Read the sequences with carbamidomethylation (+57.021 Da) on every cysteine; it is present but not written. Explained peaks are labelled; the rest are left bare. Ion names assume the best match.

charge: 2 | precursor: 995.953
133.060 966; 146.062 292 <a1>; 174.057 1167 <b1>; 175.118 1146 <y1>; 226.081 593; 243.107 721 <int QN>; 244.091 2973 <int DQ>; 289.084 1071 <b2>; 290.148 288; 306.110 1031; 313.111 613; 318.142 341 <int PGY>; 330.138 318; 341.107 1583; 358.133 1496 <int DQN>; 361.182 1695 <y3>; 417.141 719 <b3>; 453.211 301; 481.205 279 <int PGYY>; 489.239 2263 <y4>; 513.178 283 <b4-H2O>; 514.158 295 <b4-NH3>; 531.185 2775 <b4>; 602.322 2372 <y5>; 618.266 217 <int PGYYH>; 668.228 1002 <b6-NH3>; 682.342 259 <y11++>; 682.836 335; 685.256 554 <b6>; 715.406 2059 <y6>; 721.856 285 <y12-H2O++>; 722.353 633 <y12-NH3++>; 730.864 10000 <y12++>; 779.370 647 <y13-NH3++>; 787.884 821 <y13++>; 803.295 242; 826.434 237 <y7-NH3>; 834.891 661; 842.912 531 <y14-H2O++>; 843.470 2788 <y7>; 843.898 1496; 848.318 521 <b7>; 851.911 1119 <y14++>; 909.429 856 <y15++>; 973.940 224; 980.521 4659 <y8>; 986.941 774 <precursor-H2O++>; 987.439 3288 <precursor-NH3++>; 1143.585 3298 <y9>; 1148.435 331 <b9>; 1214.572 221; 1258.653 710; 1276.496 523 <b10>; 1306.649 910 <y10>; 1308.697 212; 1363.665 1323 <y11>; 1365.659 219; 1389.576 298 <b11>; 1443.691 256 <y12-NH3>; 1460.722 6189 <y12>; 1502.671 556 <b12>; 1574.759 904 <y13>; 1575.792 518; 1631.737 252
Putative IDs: {"(ac)-MDQNPGYYHQLLQGER": "99%"}
Modified residues: acetylation on the N-terminus; Elemental formula: C86H127N25O28S; Monoisotopic mass: 1989.9003 Da; Bonds covered: 14 of 15; Source protein: Growth hormone-regulated TBC protein 1 (GRTP1, Q5TC63); Protein positions: 88-103; Organism: Homo sapiens; Precursor neutral mass: 1989.891 Da; Stretches of unproven order: G14-E15

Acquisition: Material from Homo sapiens was analysed. Fragmentation mode: HCD.